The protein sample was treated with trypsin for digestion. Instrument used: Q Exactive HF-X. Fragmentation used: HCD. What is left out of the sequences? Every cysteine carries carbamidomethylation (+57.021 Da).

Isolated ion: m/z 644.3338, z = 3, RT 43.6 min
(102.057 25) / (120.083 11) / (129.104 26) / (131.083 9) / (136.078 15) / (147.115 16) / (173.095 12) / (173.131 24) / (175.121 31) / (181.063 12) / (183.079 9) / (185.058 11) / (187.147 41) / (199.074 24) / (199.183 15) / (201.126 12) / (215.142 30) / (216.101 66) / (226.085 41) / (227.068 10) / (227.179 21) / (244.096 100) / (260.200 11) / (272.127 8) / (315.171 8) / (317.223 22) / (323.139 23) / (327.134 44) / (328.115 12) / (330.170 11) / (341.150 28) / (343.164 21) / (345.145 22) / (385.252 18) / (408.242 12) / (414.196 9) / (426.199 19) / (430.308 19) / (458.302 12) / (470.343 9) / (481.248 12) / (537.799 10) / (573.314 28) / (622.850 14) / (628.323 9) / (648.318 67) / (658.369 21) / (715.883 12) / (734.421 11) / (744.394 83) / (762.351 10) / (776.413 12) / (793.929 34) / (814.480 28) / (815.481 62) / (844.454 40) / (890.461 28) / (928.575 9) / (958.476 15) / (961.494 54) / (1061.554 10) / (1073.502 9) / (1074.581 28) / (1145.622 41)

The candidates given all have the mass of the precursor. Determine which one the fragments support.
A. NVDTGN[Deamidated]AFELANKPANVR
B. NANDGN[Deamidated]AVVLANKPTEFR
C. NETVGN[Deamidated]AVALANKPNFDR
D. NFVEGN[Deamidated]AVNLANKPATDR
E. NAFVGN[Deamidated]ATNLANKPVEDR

C; NETVGN[Deamidated]AVALANKPNFDR.

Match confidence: 99%
Interpreted peaks:
175.121  y1
648.318  y5
776.413  y6
890.461  y7
961.494  y8
481.248  y8²⁺
1074.581  y9
537.799  y9²⁺
1145.622  y10
573.314  y10²⁺
622.850  y11²⁺
658.369  y12²⁺
715.883  y13²⁺
744.394  y14²⁺
793.929  y15²⁺
844.454  y16²⁺
244.096  b2
345.145  b3
226.085  b2-H2O
227.068  b2-NH3
327.134  b3-H2O
328.115  b3-NH3
426.199  b4-H2O
216.101  a2
173.131  int(TV-CO)
201.126  int(TV)
272.127  int(VGN[Deamidated])
330.170  int(ETV)
343.164  int(VGN[Deamidated]A)
102.057  Imm-E
120.083  Imm-F